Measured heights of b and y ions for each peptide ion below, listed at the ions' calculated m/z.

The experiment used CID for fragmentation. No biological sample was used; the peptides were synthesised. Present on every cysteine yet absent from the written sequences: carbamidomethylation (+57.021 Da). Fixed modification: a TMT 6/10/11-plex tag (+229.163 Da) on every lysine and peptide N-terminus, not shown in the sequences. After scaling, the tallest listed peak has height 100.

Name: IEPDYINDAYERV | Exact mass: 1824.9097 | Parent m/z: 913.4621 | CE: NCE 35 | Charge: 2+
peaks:
- "274.187","4" y2
- "343.254","20" b1
- "472.297","62" b2
- "566.293","2" y4
- "569.350","2" b3
- "571.777","2" y9^2+
- "637.330","96" y5
- "684.377","100" b4
- "752.357","7" y6
- "847.440","23" b5
- "854.923","20" b12^2+
- "866.400","14" y7
- "960.524","14" b6
- "979.484","5" y8
- "1074.567","7" b7
- "1142.548","95" y9
- "1189.594","84" b8
- "1257.575","4" y10
- "1260.631","11" b9
- "1354.627","73" y11
- "1423.694","7" b10
- "1483.670","18" y12
- "1552.737","11" b11

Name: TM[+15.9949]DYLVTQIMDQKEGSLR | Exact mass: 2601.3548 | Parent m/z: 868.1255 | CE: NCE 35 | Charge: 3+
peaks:
- "331.218","4" b1
- "375.235","2" y3
- "432.257","21" y4
- "459.782","3" y6^2+
- "478.253","2" b2
- "523.811","100" y7^2+
- "561.299","10" y5
- "581.325","8" y8^2+
- "593.280","18" b3
- "646.845","9" y9^2+
- "703.387","10" y10^2+
- "756.344","9" b4
- "767.416","8" y11^2+
- "817.940","21" y12^2+
- "869.428","3" b5
- "918.557","5" y6
- "924.017","6" y14^2+
- "968.496","9" b6
- "1005.548","85" y15^2+
- "1021.539","11" b13^2+
- "1046.616","15" y7
- "1063.062","7" y16^2+
- "1069.544","5" b7
- "1086.060","13" b14^2+
- "1114.571","12" b15^2+
- "1136.579","6" y17^2+
- "1158.087","7" b16^2+
- "1161.642","10" y8
- "1197.602","5" b8
- "1214.629","17" b17^2+
- "1292.683","9" y9
- "1310.686","1" b9
- "1405.767","4" y10
- "1441.727","1" b10
- "1533.826","1" y11
- "1556.754","12" b11
- "1634.873","2" y12

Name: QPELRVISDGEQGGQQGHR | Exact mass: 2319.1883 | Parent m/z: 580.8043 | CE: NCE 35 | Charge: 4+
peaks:
- "175.119","5" y1
- "247.125","1" y7^3+
- "249.133","1" y4^2+
- "312.178","8" y2
- "313.162","2" y5^2+
- "332.825","1" y9^3+
- "341.673","5" y6^2+
- "351.832","2" y10^3+
- "358.229","12" b1
- "369.199","20" y3
- "370.183","14" y7^2+
- "427.258","5" b5^2+
- "434.213","8" y8^2+
- "455.282","3" b2
- "476.793","4" b6^2+
- "489.903","3" y14^3+
- "497.258","21" y4
- "498.734","7" y9^2+
- "527.245","21" y10^2+
- "533.335","22" b7^2+
- "541.936","4" y15^3+
- "584.324","6" b3
- "622.645","1" y17^3+
- "625.316","11" y5
- "628.274","4" y12^2+
- "634.364","59" b9^2+
- "654.996","5" y18^3+
- "662.875","53" b10^2+
- "682.338","17" y6
- "684.816","8" y13^2+
- "716.033","16" b18^3+
- "727.396","100" b11^2+
- "734.350","9" y14^2+
- "739.359","55" y7
- "791.425","35" b12^2+
- "812.401","3" y15^2+
- "819.936","15" b13^2+
- "848.447","12" b14^2+
- "867.418","4" y8
- "868.943","1" y16^2+
- "912.476","8" b15^2+
- "976.505","1" b16^2+
- "1005.016","2" b17^2+

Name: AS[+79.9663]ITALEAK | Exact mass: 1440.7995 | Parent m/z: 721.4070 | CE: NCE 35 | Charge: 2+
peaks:
- "301.207","17" b1
- "376.276","21" y1
- "447.313","53" y2
- "468.206","12" b2
- "576.355","38" y3
- "581.290","7" b3
- "682.337","17" b4
- "689.440","79" y4
- "753.375","6" b5
- "760.477","46" y5
- "861.524","100" y6
- "866.459","16" b6
- "974.608","80" y7
- "995.501","28" b7
- "1066.538","11" b8
- "1141.607","5" y8

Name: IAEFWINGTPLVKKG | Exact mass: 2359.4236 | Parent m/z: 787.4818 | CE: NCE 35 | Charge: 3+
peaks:
- "343.254","9" b1
- "395.781","2" y3^2+
- "414.291","7" b2
- "433.297","5" y2
- "445.315","2" y4^2+
- "501.857","1" y5^2+
- "543.334","12" b3
- "550.384","39" y6^2+
- "600.908","7" y7^2+
- "629.418","100" y8^2+
- "686.440","33" y9^2+
- "690.402","28" b4
- "742.982","14" y10^2+
- "790.555","3" y3
- "836.022","1" y11^2+
- "876.482","20" b5
- "889.624","5" y4
- "909.556","3" y12^2+
- "964.574","4" b13^2+
- "974.077","3" y13^2+
- "989.566","12" b6
- "1002.708","1" y5
- "1009.596","11" y14^2+
- "1099.760","19" y6
- "1103.609","23" b7
- "1143.203","1" b14^2+
- "1160.630","1" b8
- "1200.808","1" y7
- "1257.829","4" y8
- "1261.678","1" b9
- "1371.872","2" y9

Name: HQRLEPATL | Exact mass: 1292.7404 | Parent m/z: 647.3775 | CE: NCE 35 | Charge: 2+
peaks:
- "233.150","4" y2
- "304.187","1" y3
- "367.229","6" b1
- "382.740","16" b4^2+
- "401.239","17" y4
- "447.261","77" b5^2+
- "464.267","2" y8^2+
- "495.288","14" b2
- "495.788","7" b6^2+
- "530.282","7" y5
- "531.306","34" b7^2+
- "581.830","100" b8^2+
- "651.389","2" b3
- "764.473","4" b4
- "799.467","6" y7
- "893.515","41" b5
- "927.526","13" y8
- "1061.605","7" b7
- "1162.653","1" b8

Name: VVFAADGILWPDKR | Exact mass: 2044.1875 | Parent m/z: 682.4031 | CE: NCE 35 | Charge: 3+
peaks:
- "266.692","54" y2^2+
- "324.206","1" y3^2+
- "329.239","12" b1
- "372.732","6" y4^2+
- "428.307","10" b2
- "465.772","10" y5^2+
- "522.314","9" y6^2+
- "532.377","21" y2
- "575.375","8" b3
- "607.366","100" y8^2+
- "646.413","11" b4
- "647.404","6" y3
- "664.880","3" y9^2+
- "717.450","5" b5
- "735.917","5" y11^2+
- "744.457","23" y4
- "809.451","10" y12^2+
- "832.477","58" b6
- "858.985","16" y13^2+
- "889.498","19" b7
- "930.536","10" y5
- "936.045","10" b13^2+
- "1002.582","13" b8
- "1043.620","6" y6
- "1115.666","13" b9
- "1213.725","3" y8
- "1301.745","4" b10
- "1513.825","9" b12

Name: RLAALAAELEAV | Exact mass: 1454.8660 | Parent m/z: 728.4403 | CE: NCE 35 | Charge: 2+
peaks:
- "386.271","2" b1
- "413.279","3" b6^2+
- "448.798","5" b7^2+
- "499.355","7" b2
- "513.319","23" b8^2+
- "569.861","19" b9^2+
- "570.393","11" b3
- "634.382","100" b10^2+
- "641.430","3" b4
- "669.901","79" b11^2+
- "754.514","3" b5
- "825.551","4" b6
- "896.588","5" b7
- "1025.630","9" b8
- "1138.715","4" b9
- "1267.757","3" b10

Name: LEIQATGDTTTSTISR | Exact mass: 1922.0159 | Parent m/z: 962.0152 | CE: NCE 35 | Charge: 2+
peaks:
- "343.254","14" b1
- "472.297","50" b2
- "585.381","29" b3
- "713.440","43" b4
- "765.410","7" y7
- "784.477","29" b5
- "866.458","100" y8
- "885.524","14" b6
- "942.546","7" b7
- "981.485","7" y9
- "1038.506","21" y10
- "1057.573","71" b8
- "1139.554","29" y11
- "1210.591","36" y12
- "1338.650","21" y13
- "1451.734","21" y14
- "1580.776","14" y15

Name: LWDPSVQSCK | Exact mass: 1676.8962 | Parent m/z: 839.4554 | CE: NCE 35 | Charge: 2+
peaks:
- "343.254","10" b1
- "376.276","10" y1
- "529.334","6" b2
- "536.306","3" y2
- "575.292","2" y8^2+
- "623.338","7" y3
- "644.361","100" b3
- "751.397","5" y4
- "828.445","5" b5
- "850.465","5" y5
- "927.514","3" b6
- "937.497","2" y6
- "1034.550","95" y7
- "1055.572","2" b7
- "1142.604","1" b8
- "1149.577","8" y8
- "1302.635","4" b9
- "1335.656","7" y9